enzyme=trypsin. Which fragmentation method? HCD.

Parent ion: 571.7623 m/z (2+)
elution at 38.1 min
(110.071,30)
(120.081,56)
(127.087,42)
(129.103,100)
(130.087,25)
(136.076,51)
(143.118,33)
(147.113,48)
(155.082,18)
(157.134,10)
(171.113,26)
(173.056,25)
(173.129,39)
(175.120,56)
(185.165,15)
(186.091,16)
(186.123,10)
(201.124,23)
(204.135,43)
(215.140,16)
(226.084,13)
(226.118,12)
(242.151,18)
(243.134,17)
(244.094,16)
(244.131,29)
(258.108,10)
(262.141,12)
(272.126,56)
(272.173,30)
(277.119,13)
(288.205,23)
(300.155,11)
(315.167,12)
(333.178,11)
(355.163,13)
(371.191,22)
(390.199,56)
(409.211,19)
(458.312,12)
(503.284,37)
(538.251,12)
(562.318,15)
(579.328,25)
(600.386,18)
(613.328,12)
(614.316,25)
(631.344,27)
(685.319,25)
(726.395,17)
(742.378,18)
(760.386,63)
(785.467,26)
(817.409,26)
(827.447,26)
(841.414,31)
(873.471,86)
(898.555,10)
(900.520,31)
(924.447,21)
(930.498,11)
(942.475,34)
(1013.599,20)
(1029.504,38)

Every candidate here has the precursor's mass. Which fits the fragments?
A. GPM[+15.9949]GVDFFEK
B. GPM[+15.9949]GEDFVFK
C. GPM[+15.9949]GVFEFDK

Option C: GPM[+15.9949]GVFEFDK. Ion types: b and y; matched: 4 for A, 3 for B and 7 for C.

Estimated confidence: very strong
Peak identities: y1 +K at 147.113, y2 +D at 262.141, y3 +F at 409.211, y4 +E at 538.251, y5 +F at 685.319, y7 +GV at 841.414, b2 +GP at 155.082, y1-H2O at 129.103, y1-NH3 at 130.087, y2-H2O at 244.131, y8-CH4SO at 924.447, a2 at 127.087, imm(F) at 120.081